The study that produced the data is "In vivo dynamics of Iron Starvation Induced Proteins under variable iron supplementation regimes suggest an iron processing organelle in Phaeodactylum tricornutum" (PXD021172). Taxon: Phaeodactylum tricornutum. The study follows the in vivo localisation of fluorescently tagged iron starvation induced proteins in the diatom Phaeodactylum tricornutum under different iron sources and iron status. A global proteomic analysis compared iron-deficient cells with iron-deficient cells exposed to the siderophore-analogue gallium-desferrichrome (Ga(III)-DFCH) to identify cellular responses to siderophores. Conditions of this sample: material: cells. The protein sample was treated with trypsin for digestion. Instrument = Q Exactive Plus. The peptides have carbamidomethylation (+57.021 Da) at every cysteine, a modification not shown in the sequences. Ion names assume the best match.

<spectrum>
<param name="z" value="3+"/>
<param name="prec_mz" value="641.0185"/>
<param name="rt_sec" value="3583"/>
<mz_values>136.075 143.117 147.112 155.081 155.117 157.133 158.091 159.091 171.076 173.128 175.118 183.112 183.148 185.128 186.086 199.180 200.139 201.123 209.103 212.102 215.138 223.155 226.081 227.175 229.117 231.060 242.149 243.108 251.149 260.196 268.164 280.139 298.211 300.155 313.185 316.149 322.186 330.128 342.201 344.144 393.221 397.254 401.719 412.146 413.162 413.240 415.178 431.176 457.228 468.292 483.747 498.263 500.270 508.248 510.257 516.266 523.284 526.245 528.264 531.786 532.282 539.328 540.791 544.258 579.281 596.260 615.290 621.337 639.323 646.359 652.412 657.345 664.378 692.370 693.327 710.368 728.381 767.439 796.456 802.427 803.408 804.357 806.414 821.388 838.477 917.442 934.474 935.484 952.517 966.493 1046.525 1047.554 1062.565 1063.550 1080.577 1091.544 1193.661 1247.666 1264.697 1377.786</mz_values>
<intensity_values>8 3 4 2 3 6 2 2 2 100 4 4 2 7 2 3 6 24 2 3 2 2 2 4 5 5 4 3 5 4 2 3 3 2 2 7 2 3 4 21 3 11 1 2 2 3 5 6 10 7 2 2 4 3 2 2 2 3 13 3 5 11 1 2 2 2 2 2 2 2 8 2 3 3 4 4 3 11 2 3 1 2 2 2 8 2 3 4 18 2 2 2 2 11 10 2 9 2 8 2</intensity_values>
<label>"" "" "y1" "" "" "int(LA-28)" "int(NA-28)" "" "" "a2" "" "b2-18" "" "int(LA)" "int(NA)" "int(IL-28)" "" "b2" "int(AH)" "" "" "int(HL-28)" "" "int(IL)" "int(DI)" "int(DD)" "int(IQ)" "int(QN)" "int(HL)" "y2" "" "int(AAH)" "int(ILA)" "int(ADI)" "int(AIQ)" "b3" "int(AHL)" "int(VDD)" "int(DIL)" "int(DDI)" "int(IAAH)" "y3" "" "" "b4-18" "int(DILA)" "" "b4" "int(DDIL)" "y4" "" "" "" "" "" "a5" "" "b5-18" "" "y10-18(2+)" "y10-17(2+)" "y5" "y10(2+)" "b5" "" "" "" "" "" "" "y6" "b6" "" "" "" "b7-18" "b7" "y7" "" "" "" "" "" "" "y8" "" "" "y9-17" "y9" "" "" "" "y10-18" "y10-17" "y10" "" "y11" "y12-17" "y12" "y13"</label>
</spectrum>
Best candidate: TVDDILAIQNADIAAHLK - 99%
Modified residues: none | Formula: C84H141N23O28 | Theoretical neutral mass: 1920.0316 Da | Explained intensity: 77% | Cleavages seen: 16 of 17 | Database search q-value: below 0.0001 | Neutral mass: 1920.034 Da | Residues whose order the peaks leave open: T1-V2